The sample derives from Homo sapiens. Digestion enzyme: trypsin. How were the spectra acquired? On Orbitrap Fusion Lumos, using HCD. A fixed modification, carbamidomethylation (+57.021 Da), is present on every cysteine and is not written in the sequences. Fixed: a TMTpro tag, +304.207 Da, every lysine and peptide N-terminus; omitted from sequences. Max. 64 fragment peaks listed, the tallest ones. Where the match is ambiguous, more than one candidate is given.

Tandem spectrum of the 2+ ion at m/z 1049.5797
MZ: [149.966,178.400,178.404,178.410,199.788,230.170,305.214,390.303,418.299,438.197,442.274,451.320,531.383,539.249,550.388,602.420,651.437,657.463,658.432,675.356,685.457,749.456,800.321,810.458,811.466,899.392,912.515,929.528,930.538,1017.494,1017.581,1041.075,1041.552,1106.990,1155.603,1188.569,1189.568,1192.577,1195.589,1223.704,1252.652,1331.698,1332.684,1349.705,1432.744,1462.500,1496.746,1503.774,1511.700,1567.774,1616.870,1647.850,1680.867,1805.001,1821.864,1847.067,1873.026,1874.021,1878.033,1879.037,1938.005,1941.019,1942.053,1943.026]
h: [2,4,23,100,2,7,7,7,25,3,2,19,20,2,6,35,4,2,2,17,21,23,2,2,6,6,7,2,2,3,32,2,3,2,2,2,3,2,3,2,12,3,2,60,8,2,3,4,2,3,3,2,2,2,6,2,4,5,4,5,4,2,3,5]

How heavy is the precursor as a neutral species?
A neutral mass of 2097.145 Da follows from (m/z − 1.00728) × 2.

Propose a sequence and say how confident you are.
1. LLAM(+15.99)PPNETCTVK (prob. 0.99)

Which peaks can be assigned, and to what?
305.214 is intact tag; 390.303 is a1; 418.299 is b1; 438.197 is internal PPNE; 451.320 is y1; 531.383 is b2; 539.249 is internal PPNET; 550.388 is y2; 602.420 is b3; 651.437 is y3; 675.356 is y9^2; 685.457 is b4-CH4SO; 749.456 is b4; 811.466 is y4; 912.515 is y5; 1017.581 is prec-CH4SO^2; 1041.075 is prec-NH3^2; 1041.552 is y6; 1155.603 is y7; 1252.652 is y8; 1331.698 is y9-H2O; 1332.684 is y9-NH3; 1349.705 is y9; 1432.744 is y10-CH4SO; 1496.746 is y10; 1503.774 is y11-CH4SO; 1567.774 is y11; 1616.870 is y12-CH4SO; 1647.850 is b12; 1680.867 is y12

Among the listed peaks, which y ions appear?
y1, y2, y3, y4, y5, y6, y7, y8, y9, y10, y11 and y12.

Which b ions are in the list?
b1, b2, b3, b4 and b12.

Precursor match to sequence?
Theoretical m/z 1049.5802; mass error -0.5 ppm.